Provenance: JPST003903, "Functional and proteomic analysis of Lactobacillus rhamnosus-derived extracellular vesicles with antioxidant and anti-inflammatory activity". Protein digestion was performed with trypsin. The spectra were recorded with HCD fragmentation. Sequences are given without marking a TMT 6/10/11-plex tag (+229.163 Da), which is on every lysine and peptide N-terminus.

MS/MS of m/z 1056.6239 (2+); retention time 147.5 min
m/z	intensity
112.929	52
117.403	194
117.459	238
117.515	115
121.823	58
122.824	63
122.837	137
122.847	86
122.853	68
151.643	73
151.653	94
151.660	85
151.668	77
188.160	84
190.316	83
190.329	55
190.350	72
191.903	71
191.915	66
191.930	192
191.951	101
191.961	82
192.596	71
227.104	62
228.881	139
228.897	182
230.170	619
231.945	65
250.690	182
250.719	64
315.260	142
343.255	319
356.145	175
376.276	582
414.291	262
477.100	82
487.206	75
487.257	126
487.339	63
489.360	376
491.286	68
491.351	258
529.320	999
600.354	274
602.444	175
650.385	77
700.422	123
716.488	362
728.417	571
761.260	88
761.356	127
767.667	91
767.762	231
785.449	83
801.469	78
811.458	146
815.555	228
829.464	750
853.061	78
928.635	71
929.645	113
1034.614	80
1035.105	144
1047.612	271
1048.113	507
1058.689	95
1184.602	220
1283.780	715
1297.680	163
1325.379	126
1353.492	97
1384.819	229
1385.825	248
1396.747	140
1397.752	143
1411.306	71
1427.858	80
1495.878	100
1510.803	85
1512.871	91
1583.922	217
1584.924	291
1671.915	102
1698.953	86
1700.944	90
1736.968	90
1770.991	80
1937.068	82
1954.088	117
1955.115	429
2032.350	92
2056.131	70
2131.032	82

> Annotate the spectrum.
mz,ion
376.28,y1 +K
489.36,y2 +L
602.44,y3 +L
716.49,y4 +N
815.56,y5 +V
928.64,y6 +I
1283.78,y9 +PEE
1384.82,y10 +T
1512.87,y11 +Q
1583.92,y12 +A
1698.95,y13 +D
343.26,b1 +L
414.29,b2 +A
529.32,b3 +D
600.35,b4 +A
728.42,b5 +Q
829.46,b6 +T
1184.60,b9 +PEE
1297.68,b10 +I
1396.75,b11 +V
1510.80,b12 +N
1736.97,b14 +LL
811.46,b6-H2O
315.26,a1
700.42,a5
801.47,a6
1047.61,precursor-H2O(2+)
1048.11,precursor-NH3(2+)
227.10,internal-PE
356.15,internal-PEE
230.17,intact tag
1385.83,y10 iso1
1397.75,b11 iso1
1584.92,y12 iso1

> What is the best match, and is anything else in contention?
LADAQTPEEIVNLLK
Confidence: near certain

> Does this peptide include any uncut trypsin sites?
There are none.

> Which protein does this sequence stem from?
Mannitol-specific phosphotransferase enzyme IIA component (BWR10_14200, A0A0D6U4A5), residues 130 to 144.